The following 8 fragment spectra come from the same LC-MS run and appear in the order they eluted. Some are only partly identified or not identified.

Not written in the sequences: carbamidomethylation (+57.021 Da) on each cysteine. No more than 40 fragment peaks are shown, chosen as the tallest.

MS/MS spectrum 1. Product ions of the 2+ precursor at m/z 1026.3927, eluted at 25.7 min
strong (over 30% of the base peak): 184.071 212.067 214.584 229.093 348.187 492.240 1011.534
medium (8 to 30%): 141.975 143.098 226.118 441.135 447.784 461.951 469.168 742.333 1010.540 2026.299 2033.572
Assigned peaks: 212.07 (b2-17) | 229.09 (b2) | 348.19 (y3) | 441.14 (b4-17) | 492.24 (y5) | 742.33 (y7)
Top hit: NNNDSYGSNNDDSYGSSNK, 0.60

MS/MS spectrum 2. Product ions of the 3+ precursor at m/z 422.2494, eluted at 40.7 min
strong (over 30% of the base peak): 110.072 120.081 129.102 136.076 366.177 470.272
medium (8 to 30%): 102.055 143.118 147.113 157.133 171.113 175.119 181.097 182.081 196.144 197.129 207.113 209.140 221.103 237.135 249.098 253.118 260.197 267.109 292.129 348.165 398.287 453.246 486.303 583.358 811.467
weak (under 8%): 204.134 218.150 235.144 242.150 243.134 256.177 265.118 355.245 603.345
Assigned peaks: 102.06 (immonium E) | 110.07 (immonium H) | 120.08 (b2-17(2+)) | 129.10 (y1-18) | 147.11 (y1) | 218.15 (y2) | 256.18 (b2) | 348.17 (VEH-18 internal) | 355.25 (b3) | 366.18 (VEH internal) | 453.25 (b4-17) | 470.27 (b4) | 583.36 (b5) | 811.47 (b7)
Top hit: RVVDLVEHVAK, 0.99

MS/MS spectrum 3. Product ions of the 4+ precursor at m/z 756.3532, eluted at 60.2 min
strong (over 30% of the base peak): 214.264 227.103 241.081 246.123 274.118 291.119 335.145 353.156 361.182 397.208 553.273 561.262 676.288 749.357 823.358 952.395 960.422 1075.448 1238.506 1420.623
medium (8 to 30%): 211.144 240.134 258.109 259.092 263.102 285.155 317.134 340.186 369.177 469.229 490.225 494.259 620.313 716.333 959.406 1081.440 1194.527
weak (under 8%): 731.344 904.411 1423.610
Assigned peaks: 211.14 (PI internal) | 227.10 (EP internal) | 241.08 (EE-18 internal) | 258.11 (QE internal) | 259.09 (EE internal) | 263.10 (FD internal) | 335.15 (b3-18) | 340.19 (LEP internal) | 353.16 (b3) | 361.18 (y3) | 397.21 (PGLE internal) | 469.23 (PEIE internal) | 490.23 (y4) | 494.26 (PGLEP internal) | 561.26 (y5) | 620.31 (b6) | 676.29 (y6) | 731.34 (b7-18) | 749.36 (b7) | 823.36 (y7) | 952.40 (y8) | 1081.44 (y9) | 1194.53 (y10) | 1420.62 (y12)
Top hit: NTHPGLEPIQEEEKPEIEEFDAEGER, 0.90

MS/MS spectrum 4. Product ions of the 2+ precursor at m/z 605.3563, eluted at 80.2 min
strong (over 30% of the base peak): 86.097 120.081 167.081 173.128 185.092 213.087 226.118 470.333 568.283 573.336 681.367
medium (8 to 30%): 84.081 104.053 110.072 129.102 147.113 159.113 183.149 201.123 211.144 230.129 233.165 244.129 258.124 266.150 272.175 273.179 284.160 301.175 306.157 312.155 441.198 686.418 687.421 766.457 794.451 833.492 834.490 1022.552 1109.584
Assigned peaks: 84.08 (immonium K-17) | 86.10 (immonium L/I) | 129.10 (y1-18) | 147.11 (y1) | 173.13 (a2) | 201.12 (b2) | 312.16 (PDV internal) | 441.20 (PDVE internal) | 470.33 (y4)
Top hit: SLPDVEVPLIK, 0.45

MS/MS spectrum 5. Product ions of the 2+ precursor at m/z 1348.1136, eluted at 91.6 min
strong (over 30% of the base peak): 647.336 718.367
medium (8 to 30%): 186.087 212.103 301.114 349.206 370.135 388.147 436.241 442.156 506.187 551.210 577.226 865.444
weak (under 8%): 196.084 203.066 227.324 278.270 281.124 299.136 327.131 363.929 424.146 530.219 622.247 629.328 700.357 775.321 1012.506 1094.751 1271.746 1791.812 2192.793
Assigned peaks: 186.09 (NA internal) | 203.07 (SD internal) | 212.10 (PN internal) | 281.12 (PNS-18 internal) | 299.14 (PNS internal) | 301.11 (DNA internal) | 349.21 (y3) | 388.15 (SDNA internal) | 436.24 (y4) | 551.21 (b5) | 622.25 (b6) | 629.33 (y6-18) | 647.34 (y6) | 700.36 (y7-18) | 718.37 (y7) | 775.32 (b8-17) | 865.44 (y8) | 1012.51 (y9)
Top hit: AYSDNAAVLDSENDAFFFAPNSTTK, 0.90

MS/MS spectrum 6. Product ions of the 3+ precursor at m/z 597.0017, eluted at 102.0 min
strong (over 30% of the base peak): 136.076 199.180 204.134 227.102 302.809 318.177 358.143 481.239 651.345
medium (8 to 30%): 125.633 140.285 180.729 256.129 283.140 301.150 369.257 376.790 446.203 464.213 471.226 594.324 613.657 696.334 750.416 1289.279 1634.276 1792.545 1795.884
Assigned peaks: 136.08 (immonium Y) | 199.18 (a2) | 204.13 (y2) | 227.10 (PE internal) | 301.15 (y3-17) | 318.18 (y3) | 358.14 (PEM internal) | 464.21 (y4-17) | 471.23 (PEMI internal) | 481.24 (y4) | 594.32 (y5) | 651.35 (y6) | 750.42 (y7)
Top hit: IIVPEMIGSVVGIYNGK, 0.90

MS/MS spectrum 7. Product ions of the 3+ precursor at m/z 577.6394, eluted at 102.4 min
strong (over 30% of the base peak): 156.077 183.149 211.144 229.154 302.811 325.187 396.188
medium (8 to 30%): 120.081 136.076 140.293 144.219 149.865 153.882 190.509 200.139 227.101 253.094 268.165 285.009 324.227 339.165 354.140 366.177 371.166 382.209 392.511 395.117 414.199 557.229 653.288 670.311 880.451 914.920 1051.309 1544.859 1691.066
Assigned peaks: 156.08 (y1) | 253.09 (y2-17) | 268.17 (LGP internal) | 324.23 (IPL internal) | 325.19 (PIN internal) | 339.17 (b4-18) | 354.14 (y3-17) | 371.17 (y3) | 382.21 (GPIN internal) | 396.19 (b5-18) | 414.20 (b5) | 557.23 (y5) | 653.29 (y6-17) | 670.31 (y6) | 880.45 (y8) | 1544.86 (y15)
Top hit: EGGLGPINIPLLADTNH, 0.90

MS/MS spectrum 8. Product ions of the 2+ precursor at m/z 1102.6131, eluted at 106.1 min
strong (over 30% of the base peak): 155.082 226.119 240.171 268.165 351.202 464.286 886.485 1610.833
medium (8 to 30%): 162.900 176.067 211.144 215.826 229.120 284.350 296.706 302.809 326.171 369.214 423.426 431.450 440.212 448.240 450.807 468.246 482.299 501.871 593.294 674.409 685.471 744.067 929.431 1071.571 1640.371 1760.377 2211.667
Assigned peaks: 211.14 (b2) | 240.17 (a3) | 268.17 (b3) | 326.17 (LPD internal) | 369.21 (PGIT internal) | 440.21 (LPDN internal) | 448.24 (y4) | 464.29 (b5-18) | 482.30 (b5) | 674.41 (y6) | 886.49 (y8) | 1071.57 (y10)
Top hit: LPGITLPDNLVANPDLIDSVK, 0.85

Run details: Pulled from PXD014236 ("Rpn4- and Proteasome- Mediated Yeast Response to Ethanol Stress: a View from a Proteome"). The sample was prepared from Saccharomyces cerevisiae. Sample conditions: medium: YPD. Cleaved with trypsin. Data were collected on Q Exactive HF.